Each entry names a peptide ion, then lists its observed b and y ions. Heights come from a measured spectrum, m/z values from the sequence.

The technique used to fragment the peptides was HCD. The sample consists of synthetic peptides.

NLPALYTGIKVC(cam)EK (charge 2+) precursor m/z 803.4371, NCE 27
147.113 : 0.02 y(1)
228.134 : 0.08 b(2)
325.187 : 0.02 b(3)
396.224 : 0.03 b(4)
436.186 : 0.03 y(3)
509.308 : 0.03 b(5)
535.254 : 0.03 y(4)
605.829 : 0.04 y(10)++
641.347 : 0.01 y(11)++
663.349 : 0.03 y(5)
672.372 : 0.02 b(6)
689.874 : 1.00 y(12)++
746.416 : 0.04 y(13)++
776.433 : 0.01 y(6)
833.455 : 0.06 y(7)
934.503 : 0.09 y(8)
1097.566 : 0.13 y(9)
1210.650 : 0.04 y(10)
1281.687 : 0.03 y(11)
1378.740 : 0.19 y(12)

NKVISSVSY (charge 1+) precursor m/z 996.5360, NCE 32
243.145 : 0.79 b(2)
269.113 : 0.15 y(2)
342.214 : 1.00 b(3)
455.298 : 0.53 b(4)
542.330 : 0.12 b(5)
629.362 : 0.26 b(6)
728.430 : 0.37 b(7)
815.462 : 0.17 b(8)

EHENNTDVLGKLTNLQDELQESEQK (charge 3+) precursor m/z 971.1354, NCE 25
267.109 : 0.60 b(2)
396.151 : 0.40 b(3)
491.246 : 0.40 y(4)
620.289 : 0.20 y(5)
675.836 : 0.20 b(12)++
726.360 : 0.20 b(13)++
748.347 : 0.20 y(6)
783.381 : 0.20 b(14)++
839.923 : 0.40 b(15)++
861.431 : 0.20 y(7)
903.953 : 0.20 b(16)++
930.471 : 0.60 y(16)++
939.380 : 0.40 b(8)
961.466 : 0.20 b(17)++
987.013 : 0.40 y(17)++
990.474 : 0.40 y(8)
1036.547 : 0.40 y(18)++
1052.464 : 0.40 b(9)
1105.501 : 0.60 y(9)
1144.584 : 0.20 y(20)++
1201.606 : 0.20 y(21)++
1211.080 : 0.20 b(21)++
1233.559 : 0.60 y(10)
1258.627 : 0.60 y(22)++
1323.149 : 1.00 y(23)++
1346.643 : 0.20 y(11)